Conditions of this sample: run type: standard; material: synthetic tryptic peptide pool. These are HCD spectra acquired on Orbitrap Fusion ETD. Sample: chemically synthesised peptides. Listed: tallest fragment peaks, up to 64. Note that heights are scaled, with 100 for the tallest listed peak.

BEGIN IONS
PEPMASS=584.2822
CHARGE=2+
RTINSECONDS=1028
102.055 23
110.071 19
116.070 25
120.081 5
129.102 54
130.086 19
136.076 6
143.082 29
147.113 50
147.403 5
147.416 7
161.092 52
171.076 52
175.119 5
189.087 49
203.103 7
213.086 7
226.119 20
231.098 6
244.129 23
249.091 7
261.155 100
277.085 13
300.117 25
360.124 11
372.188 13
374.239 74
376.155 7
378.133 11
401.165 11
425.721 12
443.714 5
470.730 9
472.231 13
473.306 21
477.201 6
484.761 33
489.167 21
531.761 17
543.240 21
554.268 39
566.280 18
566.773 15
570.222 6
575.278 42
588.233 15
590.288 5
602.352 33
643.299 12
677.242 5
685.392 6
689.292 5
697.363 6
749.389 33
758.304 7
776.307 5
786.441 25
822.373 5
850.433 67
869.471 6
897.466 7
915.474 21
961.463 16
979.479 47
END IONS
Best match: STETM(ox)EVINK
Certainty: almost certain
PTMs: oxidation on M5; Matched intensity: 71%; Bonds covered: 8 of 9; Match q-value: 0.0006; Precursor neutral mass: 1166.550 Da
Peak labels: 261.16 = y2, 374.24 = y3, 850.43 = y7, 129.10 = y1-18, 161.09 = a2, 171.08 = b2-18, 147.11 = y1, 189.09 = b2, 979.48 = y8, 575.28 = parent-18^2, 602.35 = y5, 749.39 = y6, 300.12 = b3-18, 786.44 = y7-64, 102.06 = imm. E, 244.13 = y2-17, 473.31 = y4, 915.47 = y8-64, 130.09 = y1-17, 531.76 = y9-18^2, 961.46 = y8-18, 277.09 = internal M(ox)E, 425.72 = y7^2, 360.12 = internal ETM(ox)-18, 401.17 = b4-18, 378.13 = internal ETM(ox), 249.09 = internal TM(ox), 376.16 = internal M(ox)EV, 213.09 = internal TE-18, 203.10 = internal TE-28, 231.10 = internal TE, 477.20 = internal TM(ox)EV, 685.39 = y6-64, 677.24 = b6-18, 776.31 = b7-18